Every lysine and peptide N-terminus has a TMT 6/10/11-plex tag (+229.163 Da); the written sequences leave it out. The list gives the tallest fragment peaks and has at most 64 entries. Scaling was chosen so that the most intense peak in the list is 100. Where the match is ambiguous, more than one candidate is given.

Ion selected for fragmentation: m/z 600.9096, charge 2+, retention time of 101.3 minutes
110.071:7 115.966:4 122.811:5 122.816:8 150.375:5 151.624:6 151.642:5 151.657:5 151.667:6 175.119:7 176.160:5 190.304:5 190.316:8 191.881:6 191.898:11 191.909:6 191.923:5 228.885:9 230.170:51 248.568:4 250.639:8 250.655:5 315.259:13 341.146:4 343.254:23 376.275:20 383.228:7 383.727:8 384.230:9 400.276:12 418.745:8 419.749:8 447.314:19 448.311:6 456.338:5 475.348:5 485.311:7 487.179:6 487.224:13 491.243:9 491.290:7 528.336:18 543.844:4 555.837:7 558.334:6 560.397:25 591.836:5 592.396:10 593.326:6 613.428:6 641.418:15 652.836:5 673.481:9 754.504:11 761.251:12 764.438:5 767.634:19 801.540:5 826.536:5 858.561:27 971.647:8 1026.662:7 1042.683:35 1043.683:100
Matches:
* LGQIIAK: 99%
Mods: only the fixed ones; Elemental formula: C50[13C]8H103N11[15N]2O13; Calculated monoisotopic mass: 1199.8007 Da; Error: +3.3 ppm; Observed mass: 1199.805 Da; Order not shown by the fragments: none
Matched peaks:
m/z 230.170: intact tag
m/z 315.259: a1+
m/z 343.254: b1+
m/z 376.275: y1+
m/z 400.276: b2+
m/z 447.314: y2+
m/z 528.336: b3+
m/z 560.397: y3+
m/z 592.396: precursor-NH3++
m/z 613.428: a4+
m/z 641.418: b4+
m/z 673.481: y4+
m/z 754.504: b5+
m/z 801.540: y5+
m/z 858.561: y6+

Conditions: In terms of species, the sample is from Lacticaseibacillus rhamnosus. Vesicles lysed in 8 M urea, reduced with DTT, alkylated with iodoacetamide, trypsin digested, C18 desalted, TMT 6-plex labelled and pooled; nano-LC on PepMap C18 50 cm, 180 min gradient, Orbitrap Exploris 480. Conditions of this sample: strain: BS-Pro-8 (KCTC 15876BP); material: bacterial vesicles (extracellular vesicles and cell-derived vesicles, pooled); method: TMT 6-plex, nano-LC C18, Orbitrap Exploris 480; tmt channels: extracellular vesicles and cell-derived vesicles. Protein digestion was performed with trypsin. Fragmented by HCD.